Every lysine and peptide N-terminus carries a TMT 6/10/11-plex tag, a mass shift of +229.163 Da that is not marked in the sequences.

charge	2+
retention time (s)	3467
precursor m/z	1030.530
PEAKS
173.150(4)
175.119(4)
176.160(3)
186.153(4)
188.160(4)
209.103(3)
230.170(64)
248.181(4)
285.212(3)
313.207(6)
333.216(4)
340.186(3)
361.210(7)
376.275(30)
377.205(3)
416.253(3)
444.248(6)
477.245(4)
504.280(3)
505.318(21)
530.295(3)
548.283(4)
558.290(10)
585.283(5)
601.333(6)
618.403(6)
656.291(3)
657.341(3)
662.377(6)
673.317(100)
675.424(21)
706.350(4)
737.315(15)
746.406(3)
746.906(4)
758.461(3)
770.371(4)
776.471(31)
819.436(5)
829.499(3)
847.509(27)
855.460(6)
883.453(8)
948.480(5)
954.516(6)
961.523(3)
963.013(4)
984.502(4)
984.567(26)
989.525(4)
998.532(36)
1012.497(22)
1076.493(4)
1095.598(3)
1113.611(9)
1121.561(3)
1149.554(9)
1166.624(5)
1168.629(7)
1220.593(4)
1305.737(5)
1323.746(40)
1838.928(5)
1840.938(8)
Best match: M[Oxidation]MNDPLEHATGIEK (confidence 70%); alternatively MM[Oxidation]NDPLEHATGIEK (confidence 30%)
Fragment annotation for the leading candidate: y1 at 376.275; y2 at 505.318; y3 at 618.403; y4 at 675.424; y5 at 776.471; y6 at 847.509; y7 at 984.567; y8 at 1113.611; y10 at 1323.746; y10^2 at 662.377; b1 at 377.205; b4 at 737.315; b7 at 1076.493; y5-H2O at 758.461; y6-H2O at 829.499; y8-H2O at 1095.598; y10-H2O at 1305.737; b2-CH4SO at 444.248; b3-CH4SO at 558.290; b4-CH4SO at 673.317; b5-CH4SO at 770.371; b6-CH4SO at 883.453; b7-CH4SO at 1012.497; b8-CH4SO at 1149.554; b9-CH4SO at 1220.593; precursor-CH4SO^2 at 998.532; int(PLE) at 340.186; int(PLEH) at 477.245; int(PLEHA) at 548.283; cleaved tag at 230.170

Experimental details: The sample originates from Drosophila melanogaster. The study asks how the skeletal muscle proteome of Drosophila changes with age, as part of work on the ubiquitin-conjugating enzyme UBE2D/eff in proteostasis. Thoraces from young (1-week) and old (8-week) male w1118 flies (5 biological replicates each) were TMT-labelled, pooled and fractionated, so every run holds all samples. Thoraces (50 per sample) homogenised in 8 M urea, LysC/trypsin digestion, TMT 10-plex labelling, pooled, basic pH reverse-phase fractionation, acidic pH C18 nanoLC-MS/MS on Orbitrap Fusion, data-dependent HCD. Experimental condition: run type: fraction series; strain: w1118; material: thorax (skeletal muscle), male; mixed conditions: age 1 week and 8 weeks; fraction: 15. Cleavage enzyme: trypsin. Fragment spectra were generated by HCD and measured on Orbitrap Fusion.